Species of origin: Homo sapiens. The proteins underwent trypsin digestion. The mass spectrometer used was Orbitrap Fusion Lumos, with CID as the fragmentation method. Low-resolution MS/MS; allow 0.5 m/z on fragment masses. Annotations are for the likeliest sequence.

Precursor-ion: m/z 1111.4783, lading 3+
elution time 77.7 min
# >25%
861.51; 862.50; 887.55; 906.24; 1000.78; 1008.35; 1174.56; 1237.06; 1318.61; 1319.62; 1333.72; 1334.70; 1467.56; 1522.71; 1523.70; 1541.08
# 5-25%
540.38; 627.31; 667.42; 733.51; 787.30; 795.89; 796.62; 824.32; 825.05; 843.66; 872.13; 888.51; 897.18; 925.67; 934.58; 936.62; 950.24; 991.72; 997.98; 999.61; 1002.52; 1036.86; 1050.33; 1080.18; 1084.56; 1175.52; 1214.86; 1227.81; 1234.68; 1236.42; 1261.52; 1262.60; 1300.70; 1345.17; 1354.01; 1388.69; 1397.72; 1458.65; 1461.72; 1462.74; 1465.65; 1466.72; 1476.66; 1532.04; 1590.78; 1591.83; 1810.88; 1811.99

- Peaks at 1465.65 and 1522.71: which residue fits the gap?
  Delta = 57.06; match: glycine (G) (residue mass 57.02).

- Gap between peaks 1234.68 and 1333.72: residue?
  Taking the difference yields 99.04, in agreement with valine (V), residue mass 99.07.

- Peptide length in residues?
  Number of residues: 30.

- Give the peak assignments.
  y5+ at 540.38; y6+ +S at 627.31; y8+ +PY at 887.55; y9+ +D at 1002.52; y11+ +GD at 1174.56; y12+ +S at 1261.52; y13+ +G at 1318.61; y14+ +F at 1465.65; y15+ +G at 1522.71; y16++ +Y at 843.66; y17++ +G at 872.13; y18++ +E at 936.62; y19++ +Q at 1000.78; y20++ +V at 1050.33; y23++ +PM(ox)E at 1236.42; y24++ +Q at 1300.70; b7+ at 861.51; b10+ +PM(ox)E at 1234.68; b11+ +V at 1333.72; b12+ +Q at 1461.72; b13+ +E at 1590.78; b15+ +GY at 1810.88; b15++ at 906.24; b16++ +G at 934.58; b17++ +F at 1008.35; b18++ +G at 1036.86; b19++ +S at 1080.18; b24++ at 1354.01; b28++ at 1541.08; y19-H2O++ at 991.72; y23-H2O++ at 1227.81; b15-H2O++ at 897.18; b16-H2O++ at 925.67; b6+ or y14++ at 733.51; b7+ M+1 at 862.50; y8+ M+1 at 888.51; y11+ M+1 at 1175.52; y12+ M+1 at 1262.60; y13+ M+1 at 1319.62; b11+ M+1 at 1334.70; b12+ M+1 at 1462.74; y15+ M+1 at 1523.70; b13+ M+1 at 1591.83; b15+ M+1 at 1811.99

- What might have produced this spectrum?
  - (tmt)-QGSGSSQPM(ox)EVQEGYGFGSGDDPYSSAEPH - 99%

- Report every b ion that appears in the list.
  b7, b10, b11, b12, b13, b15, b16, b17, b18, b19, b24 and b28.